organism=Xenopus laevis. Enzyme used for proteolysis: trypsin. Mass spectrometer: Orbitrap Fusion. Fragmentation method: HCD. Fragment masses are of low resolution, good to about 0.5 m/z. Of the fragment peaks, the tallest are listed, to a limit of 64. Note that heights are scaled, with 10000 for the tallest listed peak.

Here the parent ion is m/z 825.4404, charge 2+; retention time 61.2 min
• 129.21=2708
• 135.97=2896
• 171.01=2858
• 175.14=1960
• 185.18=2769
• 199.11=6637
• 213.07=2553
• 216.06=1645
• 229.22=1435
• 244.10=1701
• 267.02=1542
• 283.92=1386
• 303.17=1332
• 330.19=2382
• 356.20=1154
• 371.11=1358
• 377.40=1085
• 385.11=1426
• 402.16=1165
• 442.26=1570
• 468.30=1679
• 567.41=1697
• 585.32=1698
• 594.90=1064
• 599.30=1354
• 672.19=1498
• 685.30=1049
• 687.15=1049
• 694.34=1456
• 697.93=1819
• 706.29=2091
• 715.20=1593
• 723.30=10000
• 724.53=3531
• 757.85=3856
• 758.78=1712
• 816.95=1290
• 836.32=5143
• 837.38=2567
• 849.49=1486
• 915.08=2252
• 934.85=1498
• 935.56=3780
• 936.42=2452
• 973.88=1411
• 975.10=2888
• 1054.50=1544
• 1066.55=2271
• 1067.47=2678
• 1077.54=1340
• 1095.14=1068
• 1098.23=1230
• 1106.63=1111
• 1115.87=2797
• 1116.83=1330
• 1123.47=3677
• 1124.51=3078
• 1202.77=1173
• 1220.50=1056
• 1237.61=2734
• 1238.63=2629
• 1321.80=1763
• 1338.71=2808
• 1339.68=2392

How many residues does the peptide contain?
It contains 15 residues.

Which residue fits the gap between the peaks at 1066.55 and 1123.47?
With a residue mass of 57.02, glycine (G) matches the gap of 56.92.

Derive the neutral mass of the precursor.
M = (m/z − 1.00728) × 2 = 1648.866 Da.

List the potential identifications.
1. VVITNGMVIPNYSSR (0.99)

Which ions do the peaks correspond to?
y6+ 723.30, b2+ 199.11, y7+ 836.32, y8+ 935.56, y10+ 1123.47, y10+ M+1 1124.51, Y immonium 135.97, a2+ 171.01, y12+ 1338.71, y11+ 1237.61, y11+ M+1 1238.63, y7+ M+1 837.38, y8+ M+1 936.42, y12+ M+1 1339.68, y9+ 1066.55, y6-NH3+ 706.29, y1+ 175.14, y2-H2O+ 244.10, b6-NH3+ 567.41, y8++ 468.30, b7+ 715.20, y11-NH3+ 1220.50

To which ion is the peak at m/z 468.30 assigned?
m/z 468.30 is identified as y8++, representing the last 8 residues (VIPNYSSR), charge 2+.

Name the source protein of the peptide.
Urocanate hydratase (uroc1.L, Q498I6), residues 174 to 188; the same sequence is also encoded elsewhere (other genes: 1).